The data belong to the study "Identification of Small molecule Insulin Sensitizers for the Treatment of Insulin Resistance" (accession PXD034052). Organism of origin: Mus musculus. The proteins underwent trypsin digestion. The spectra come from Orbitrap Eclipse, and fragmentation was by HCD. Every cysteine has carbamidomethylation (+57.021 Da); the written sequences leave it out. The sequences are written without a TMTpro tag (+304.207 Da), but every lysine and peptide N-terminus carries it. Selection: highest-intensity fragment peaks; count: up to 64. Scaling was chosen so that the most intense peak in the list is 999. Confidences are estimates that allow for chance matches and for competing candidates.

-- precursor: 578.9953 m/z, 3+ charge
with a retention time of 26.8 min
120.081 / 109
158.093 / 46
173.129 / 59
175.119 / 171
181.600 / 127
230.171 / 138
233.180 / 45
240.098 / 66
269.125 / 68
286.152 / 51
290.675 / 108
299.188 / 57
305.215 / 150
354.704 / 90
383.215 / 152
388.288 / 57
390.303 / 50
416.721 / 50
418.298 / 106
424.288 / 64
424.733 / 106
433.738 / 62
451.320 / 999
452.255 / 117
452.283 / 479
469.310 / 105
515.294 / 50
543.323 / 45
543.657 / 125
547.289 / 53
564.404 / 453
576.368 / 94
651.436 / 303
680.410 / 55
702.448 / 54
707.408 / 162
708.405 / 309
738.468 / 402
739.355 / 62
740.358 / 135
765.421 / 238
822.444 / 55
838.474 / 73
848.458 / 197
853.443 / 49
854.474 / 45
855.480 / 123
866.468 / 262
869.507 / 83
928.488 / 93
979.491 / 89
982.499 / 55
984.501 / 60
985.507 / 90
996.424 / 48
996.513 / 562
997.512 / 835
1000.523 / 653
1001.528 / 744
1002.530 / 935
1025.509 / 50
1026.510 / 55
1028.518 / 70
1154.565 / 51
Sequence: FQQGTMSSLK, probability 99%
Mods: only the fixed ones | Molecular formula: C64[13C]14H129N15[15N]4O22S | Monoisotopic mass: 1733.9631 Da | Precursor error: +0.5 ppm | Share of listed intensity explained: 45% | Backbone bonds with an ion: 8 of 9 | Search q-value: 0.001 | Neutral mass: 1733.964 Da | Residues whose order the peaks leave open: none
Explained peaks: {"y1": 451.320, "y2": 564.404, "y3": 651.436, "y4": 738.468, "y5": 869.507, "b1": 452.283, "b3": 708.405, "b4": 765.421, "b5": 866.468, "b6": 997.512, "b5-18": 848.458, "b6-18": 979.491, "a1": 424.288, "a3": 680.410, "a5": 838.474, "immonium F": 120.081, "intact tag": 305.215}